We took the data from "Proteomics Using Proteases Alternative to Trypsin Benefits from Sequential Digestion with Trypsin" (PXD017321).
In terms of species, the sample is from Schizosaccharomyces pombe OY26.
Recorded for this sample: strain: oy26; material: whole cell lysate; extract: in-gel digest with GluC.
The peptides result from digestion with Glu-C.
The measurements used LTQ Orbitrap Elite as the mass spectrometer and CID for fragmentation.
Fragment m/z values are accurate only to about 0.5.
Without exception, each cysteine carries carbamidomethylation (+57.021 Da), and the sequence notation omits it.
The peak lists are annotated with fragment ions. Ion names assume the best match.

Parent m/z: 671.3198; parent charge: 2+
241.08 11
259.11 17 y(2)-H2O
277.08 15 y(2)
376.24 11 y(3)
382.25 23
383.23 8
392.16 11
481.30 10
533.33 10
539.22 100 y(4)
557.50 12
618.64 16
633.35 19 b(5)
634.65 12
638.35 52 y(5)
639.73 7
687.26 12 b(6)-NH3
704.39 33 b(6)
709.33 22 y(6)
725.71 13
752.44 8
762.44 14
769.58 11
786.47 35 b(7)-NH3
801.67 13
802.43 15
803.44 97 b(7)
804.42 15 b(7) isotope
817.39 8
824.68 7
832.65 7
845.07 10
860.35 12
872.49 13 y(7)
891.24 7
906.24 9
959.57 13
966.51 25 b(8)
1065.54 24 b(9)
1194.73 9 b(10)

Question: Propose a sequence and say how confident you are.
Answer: NINQYAVYVEE
Assignment confidence: very strong, 99%